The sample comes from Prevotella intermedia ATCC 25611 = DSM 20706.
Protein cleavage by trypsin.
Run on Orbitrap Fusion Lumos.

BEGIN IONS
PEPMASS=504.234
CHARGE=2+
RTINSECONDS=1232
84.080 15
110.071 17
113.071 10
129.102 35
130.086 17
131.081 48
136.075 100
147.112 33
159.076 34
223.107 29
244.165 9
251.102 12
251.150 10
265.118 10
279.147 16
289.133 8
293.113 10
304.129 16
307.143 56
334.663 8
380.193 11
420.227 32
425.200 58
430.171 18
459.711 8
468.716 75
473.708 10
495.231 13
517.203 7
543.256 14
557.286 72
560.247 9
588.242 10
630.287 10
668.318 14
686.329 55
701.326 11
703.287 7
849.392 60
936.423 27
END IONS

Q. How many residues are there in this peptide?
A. The peptide is 8 residues long.

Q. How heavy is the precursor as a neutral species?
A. 1006.453 Da, found by subtracting 1.00728 from the m/z and multiplying the difference by 2.

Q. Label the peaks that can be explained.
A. {"84.080": "Imm-K-NH3", "110.071": "Imm-H", "129.102": "y1-H2O", "130.086": "y1-NH3", "131.081": "a2", "136.075": "Imm-Y", "147.112": "y1", "159.076": "b2", "223.107": "SY-CO internal", "251.102": "SY internal", "251.150": "HL internal", "265.118": "YE-CO internal", "279.147": "y4++", "289.133": "y2-H2O", "293.113": "YE internal", "304.129": "b3-H2O", "307.143": "y2", "334.663": "y5-H2O++", "380.193": "EHL internal", "420.227": "y3", "425.200": "y6++", "430.171": "YEH internal", "459.711": "y7-H2O++", "468.716": "y7++", "495.231": "precursor-H2O++", "517.203": "SYEH internal", "543.256": "YEHL internal", "557.286": "y4", "560.247": "a5", "588.242": "b5", "668.318": "y5-H2O", "686.329": "y5", "701.326": "b6", "849.392": "y6", "936.423": "y7"}

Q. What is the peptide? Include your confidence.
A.
1) ASYEHLC(+57.02)K, 0.99